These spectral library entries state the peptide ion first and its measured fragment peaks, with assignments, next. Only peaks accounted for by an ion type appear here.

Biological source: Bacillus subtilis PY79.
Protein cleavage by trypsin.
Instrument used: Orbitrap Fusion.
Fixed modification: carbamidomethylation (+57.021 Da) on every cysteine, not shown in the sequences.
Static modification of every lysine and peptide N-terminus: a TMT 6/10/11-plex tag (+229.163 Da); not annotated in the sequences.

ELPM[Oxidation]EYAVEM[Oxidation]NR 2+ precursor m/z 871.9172
136.0759 9 Y immonium
175.1194 13 y1
230.1709 35 tag ion
272.1363 8 y2-NH3
289.1628 8 y2
331.2188 45 a1
359.2139 100 b1
372.1999 14 y3-CH4SO
374.1396 3 internal PM[Oxidation]E
444.3033 24 a2
472.2984 56 b2
501.2440 5 y4-CH4SO
541.3552 3 a3
569.3514 5 b3
600.3119 5 y5-CH4SO
652.3887 4 b4-CH4SO
671.3492 7 y6-CH4SO
716.3871 3 b4
781.4313 22 b5-CH4SO
834.4138 19 y7-CH4SO
839.9227 10 precursor-CH4SO²⁺
845.4290 7 b5
944.4958 12 b6-CH4SO
963.4559 11 y8-CH4SO
1015.5333 20 b7-CH4SO
1079.5364 3 b7
1114.5995 9 b8-CH4SO
1207.5438 10 y10-CH4SO
1243.6431 7 b9-CH4SO
Confidence: secure